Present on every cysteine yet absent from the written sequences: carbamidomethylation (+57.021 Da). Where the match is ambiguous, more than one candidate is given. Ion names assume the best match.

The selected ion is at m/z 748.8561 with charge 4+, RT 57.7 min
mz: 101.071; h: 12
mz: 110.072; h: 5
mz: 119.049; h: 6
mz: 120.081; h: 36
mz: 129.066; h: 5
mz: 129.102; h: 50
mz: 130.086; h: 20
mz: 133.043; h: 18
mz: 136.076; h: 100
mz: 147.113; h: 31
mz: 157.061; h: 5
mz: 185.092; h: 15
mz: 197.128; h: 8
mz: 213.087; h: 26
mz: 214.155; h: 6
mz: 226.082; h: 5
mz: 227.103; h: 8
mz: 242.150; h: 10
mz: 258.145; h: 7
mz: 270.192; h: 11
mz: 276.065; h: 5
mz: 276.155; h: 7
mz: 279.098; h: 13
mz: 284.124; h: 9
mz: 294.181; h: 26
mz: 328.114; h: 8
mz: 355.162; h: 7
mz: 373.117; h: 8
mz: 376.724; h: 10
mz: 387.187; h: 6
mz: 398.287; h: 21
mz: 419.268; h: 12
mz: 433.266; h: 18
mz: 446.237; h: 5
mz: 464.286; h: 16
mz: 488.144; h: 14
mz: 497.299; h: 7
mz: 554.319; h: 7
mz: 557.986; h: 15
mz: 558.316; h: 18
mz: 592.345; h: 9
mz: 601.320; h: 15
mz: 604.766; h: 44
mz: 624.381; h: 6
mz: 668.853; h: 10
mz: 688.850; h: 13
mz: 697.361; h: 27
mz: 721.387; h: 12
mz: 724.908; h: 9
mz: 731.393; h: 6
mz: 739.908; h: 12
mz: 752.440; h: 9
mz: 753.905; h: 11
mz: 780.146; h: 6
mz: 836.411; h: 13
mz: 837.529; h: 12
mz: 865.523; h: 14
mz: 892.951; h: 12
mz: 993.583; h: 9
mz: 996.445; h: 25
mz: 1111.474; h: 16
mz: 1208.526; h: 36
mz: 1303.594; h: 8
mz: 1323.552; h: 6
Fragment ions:
147.113,y1
294.181,y2
464.286,y4
592.345,y5
721.387,y6
836.411,y7
996.445,y8
1111.474,y9
1208.526,y10
604.766,y10^2+
1323.552,y11
270.192,b2
398.287,b3
624.381,b5
752.440,b7
376.724,b7^2+
865.523,b8
433.266,b8^2+
993.583,b9
497.299,b9^2+
554.319,b10^2+
668.853,b12^2+
446.237,b12^3+
697.361,b13^2+
753.905,b14^2+
892.951,b16^2+
129.102,y1-H2O
130.086,y1-NH3
688.850,b13-NH3^2+
837.529,a8
129.066,internal GA
185.092,internal DP-CO
213.087,internal DP
214.155,internal IQ-CO
227.103,internal PE
242.150,internal IQ
276.065,internal DC
279.098,internal YD
284.124,internal PEG
328.114,internal DPD
355.162,internal PEGA
373.117,internal PDC
488.144,internal DPDC
101.071,imm Q
120.081,imm F
133.043,imm C(cam)
136.076,imm Y
Possible identities:
1. RIKPEGAIQNNDGLYDPDCDEQGLFK (prob. 0.99)
Modifications: only the fixed ones
Share of listed intensity explained: 84%
Backbone bonds with an ion: 20 of 25
Species: Mus musculus
Observed mass: 2991.395 Da
Residues the ladder does not order: R1-I2, P4-E5, G6-A7, N11-D12, G23-L24

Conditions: The specimen is from Mus musculus. Sample conditions: fraction: SAX fraction pH 3. The digest was prepared with trypsin. The fragments were produced by HCD.